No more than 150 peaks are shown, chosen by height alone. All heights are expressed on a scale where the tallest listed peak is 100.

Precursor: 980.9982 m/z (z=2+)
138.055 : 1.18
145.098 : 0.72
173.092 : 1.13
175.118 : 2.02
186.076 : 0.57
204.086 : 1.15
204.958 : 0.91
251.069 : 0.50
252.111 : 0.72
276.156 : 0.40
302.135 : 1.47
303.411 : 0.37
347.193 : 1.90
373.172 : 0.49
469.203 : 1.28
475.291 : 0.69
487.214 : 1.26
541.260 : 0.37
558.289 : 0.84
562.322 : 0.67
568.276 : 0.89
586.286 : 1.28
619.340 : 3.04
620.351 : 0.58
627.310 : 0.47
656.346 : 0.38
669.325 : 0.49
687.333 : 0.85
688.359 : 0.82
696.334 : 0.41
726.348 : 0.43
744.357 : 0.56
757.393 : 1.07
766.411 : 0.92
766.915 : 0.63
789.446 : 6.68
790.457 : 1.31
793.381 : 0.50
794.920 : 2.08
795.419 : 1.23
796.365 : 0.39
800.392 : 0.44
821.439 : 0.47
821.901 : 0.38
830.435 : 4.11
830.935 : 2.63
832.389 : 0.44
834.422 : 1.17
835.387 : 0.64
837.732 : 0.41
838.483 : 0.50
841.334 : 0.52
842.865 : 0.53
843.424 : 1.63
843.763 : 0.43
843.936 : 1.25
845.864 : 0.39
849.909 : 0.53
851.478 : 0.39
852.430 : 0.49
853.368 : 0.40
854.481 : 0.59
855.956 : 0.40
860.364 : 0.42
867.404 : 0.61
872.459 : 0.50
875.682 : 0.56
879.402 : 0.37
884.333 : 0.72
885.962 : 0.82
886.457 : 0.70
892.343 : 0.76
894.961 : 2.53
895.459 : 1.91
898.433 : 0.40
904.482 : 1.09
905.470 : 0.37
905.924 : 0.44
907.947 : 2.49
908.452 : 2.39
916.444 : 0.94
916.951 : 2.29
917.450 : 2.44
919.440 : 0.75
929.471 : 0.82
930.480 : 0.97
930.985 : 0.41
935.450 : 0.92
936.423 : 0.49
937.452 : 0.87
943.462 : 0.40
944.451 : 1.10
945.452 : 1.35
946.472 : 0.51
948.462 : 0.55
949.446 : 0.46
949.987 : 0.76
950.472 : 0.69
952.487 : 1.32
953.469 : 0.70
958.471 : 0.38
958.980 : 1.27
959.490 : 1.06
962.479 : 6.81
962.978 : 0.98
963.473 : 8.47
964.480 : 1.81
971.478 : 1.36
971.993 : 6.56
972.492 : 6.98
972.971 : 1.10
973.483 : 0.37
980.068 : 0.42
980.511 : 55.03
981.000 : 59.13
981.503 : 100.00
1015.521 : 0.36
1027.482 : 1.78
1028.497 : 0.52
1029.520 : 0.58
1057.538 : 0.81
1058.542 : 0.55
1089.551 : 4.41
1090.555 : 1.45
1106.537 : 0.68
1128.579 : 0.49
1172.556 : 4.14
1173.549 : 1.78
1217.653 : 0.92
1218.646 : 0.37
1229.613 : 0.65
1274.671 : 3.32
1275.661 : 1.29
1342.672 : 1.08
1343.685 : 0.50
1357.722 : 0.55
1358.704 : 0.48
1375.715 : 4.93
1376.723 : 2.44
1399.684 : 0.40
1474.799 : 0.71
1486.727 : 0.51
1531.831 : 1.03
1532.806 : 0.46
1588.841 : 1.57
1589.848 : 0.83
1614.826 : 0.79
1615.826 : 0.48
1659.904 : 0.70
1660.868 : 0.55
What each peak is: {"276.156": "y(2) +EK", "347.193": "y(3) +A", "475.291": "y(4) +K", "562.322": "y(5) +S", "619.340": "y(6) +G", "789.446": "y(8) +GI", "904.482": "y(9) +D", "1089.551": "y(11) +GQ", "1217.653": "y(12) +K", "1274.671": "y(13) +G", "1375.715": "y(14) +T", "688.359": "y(14)^2+", "1474.799": "y(15) +V", "1531.831": "y(16) +G", "766.411": "y(16)^2+", "1588.841": "y(17) +G", "794.920": "y(17)^2+", "1659.904": "y(18) +A", "830.435": "y(18)^2+", "894.961": "y(19)^2+ +E", "930.480": "y(20)^2+ +A", "173.092": "b(2) +TA", "302.135": "b(3) +E", "373.172": "b(4) +A", "487.214": "b(6) +GG", "586.286": "b(7) +V", "687.333": "b(8) +T", "744.357": "b(9) +G", "872.459": "b(10) +K", "929.471": "b(11) +G", "1057.538": "b(12) +Q", "1172.556": "b(13) +D", "1342.672": "b(15) +GI", "1399.684": "b(16) +G", "1486.727": "b(17) +S", "1614.826": "b(18) +K", "843.424": "b(19)^2+ +A", "907.947": "b(20)^2+ +E", "1015.521": "y(10)-NH3", "1357.722": "y(14)-H2O", "1358.704": "y(14)-NH3", "757.393": "y(16)-H2O^2+", "821.439": "y(18)-H2O^2+", "885.962": "y(19)-H2O^2+", "469.203": "b(6)-H2O", "568.276": "b(7)-H2O", "669.325": "b(8)-H2O", "726.348": "b(9)-H2O", "834.422": "b(19)-H2O^2+", "145.098": "a(2)", "558.289": "a(7)", "971.993": "precursor-H2O^2+", "981.000": "precursor^2+", "766.915": "y(16)^2+ isotope", "790.457": "y(8) isotope", "795.419": "y(17)^2+ isotope", "830.935": "y(18)^2+ isotope", "886.457": "y(19)-H2O^2+ isotope", "895.459": "y(19)^2+ isotope", "908.452": "b(20)^2+ isotope", "930.985": "y(20)^2+ isotope", "972.492": "precursor-H2O^2+ isotope", "981.503": "precursor^2+ isotope", "1058.542": "b(12) isotope", "1090.555": "y(11) isotope", "1173.549": "b(13) isotope", "1343.685": "b(15) isotope", "1376.723": "y(14) isotope", "1589.848": "y(17) isotope", "1615.826": "b(18) isotope"}
ID: TAEAGGVTGKGQDGIGSKAEK, almost certain, 99%
Modifications: none; Chemical formula: C80H137N25O32; Error: -2.2 ppm; Cleavages seen: 19 of 20; Protein: Poly [ADP-ribose] polymerase 1 (PARP1, P09874); Protein positions: 88-108; Species: Homo sapiens; Observed mass: 1959.982 Da; Order not fixed by the main ion series: G14-I15

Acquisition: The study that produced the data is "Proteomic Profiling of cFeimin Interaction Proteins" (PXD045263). This one is from Homo sapiens. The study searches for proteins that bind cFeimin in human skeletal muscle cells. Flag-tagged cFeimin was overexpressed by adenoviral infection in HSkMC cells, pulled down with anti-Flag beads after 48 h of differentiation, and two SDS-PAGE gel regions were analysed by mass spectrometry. Experimental condition: strain: HSkMC; material: skeletal muscle cells; genotype: overexpression of Flag-tagged cFeimin; treatment: adenoviral infection; bait Flag-cFeimin; time: 48 h differentiation; extract: anti-Flag (DYKDDDK) agarose pull-down; fraction: gel region 75-150 kDa. Enzyme: trypsin. Which instrument and fragmentation? Orbitrap Fusion and HCD.